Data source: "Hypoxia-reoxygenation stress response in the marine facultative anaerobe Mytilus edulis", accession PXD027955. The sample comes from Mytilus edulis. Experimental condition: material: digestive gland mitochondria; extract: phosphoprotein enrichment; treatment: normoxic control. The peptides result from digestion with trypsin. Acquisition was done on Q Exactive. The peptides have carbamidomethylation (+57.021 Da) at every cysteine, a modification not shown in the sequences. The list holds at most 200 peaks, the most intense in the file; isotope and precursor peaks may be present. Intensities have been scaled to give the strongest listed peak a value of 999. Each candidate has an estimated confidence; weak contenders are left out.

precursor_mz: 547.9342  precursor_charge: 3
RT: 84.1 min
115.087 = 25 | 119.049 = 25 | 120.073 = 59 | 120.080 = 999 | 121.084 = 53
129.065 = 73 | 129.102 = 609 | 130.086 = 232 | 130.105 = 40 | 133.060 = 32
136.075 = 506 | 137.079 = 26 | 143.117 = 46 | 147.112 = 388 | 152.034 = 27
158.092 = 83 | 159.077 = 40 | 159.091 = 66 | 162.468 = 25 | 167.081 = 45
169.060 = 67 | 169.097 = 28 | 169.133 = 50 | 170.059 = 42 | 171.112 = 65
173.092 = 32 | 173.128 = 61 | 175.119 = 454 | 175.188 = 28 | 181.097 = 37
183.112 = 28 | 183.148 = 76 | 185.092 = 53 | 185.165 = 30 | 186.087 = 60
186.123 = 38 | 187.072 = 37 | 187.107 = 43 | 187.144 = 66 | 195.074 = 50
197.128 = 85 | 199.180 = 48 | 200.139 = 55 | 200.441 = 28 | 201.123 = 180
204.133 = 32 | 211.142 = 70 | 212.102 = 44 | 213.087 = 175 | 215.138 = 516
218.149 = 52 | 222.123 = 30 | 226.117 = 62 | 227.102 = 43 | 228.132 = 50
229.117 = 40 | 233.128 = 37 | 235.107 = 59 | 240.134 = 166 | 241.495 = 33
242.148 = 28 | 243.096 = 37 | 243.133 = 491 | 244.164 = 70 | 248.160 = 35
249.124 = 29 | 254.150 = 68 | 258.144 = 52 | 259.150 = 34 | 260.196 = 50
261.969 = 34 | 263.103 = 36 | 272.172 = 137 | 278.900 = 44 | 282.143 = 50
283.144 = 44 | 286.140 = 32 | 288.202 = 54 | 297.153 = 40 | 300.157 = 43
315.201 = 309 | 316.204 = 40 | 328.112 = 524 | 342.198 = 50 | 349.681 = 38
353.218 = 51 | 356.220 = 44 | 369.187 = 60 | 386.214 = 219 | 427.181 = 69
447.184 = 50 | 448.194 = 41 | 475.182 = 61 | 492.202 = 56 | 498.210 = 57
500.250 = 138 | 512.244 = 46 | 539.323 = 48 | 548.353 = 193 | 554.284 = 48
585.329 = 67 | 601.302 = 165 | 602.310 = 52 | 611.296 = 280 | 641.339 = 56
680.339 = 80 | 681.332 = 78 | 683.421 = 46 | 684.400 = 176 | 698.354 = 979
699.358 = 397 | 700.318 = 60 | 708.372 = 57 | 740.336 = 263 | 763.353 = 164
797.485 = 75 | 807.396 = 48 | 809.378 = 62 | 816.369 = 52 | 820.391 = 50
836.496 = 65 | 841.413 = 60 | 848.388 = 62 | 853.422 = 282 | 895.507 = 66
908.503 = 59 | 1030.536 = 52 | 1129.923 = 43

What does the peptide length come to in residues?
Residue count: 14.

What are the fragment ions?
120.08 is imm. F; 121.08 is imm. F iso1; 158.09 is y1-NH3; 175.12 is y1; 215.14 is a2; 243.13 is b2; 328.11 is int(PDD); 342.20 is b3; 349.68 is y6²⁺; 369.19 is y3-NH3; 386.21 is y3; 427.18 is int(VPDD); 475.18 is int(PDDF); 500.25 is y4; 554.28 is b5; 601.30 is y5; 602.31 is y5 iso1; 680.34 is y6-H2O; 681.33 is y6-NH3; 698.35 is y6; 699.36 is y6 iso1; 809.38 is y7-NH3; 816.37 is b7

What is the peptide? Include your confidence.
1. LEVPDDFQPTNPNR, 99%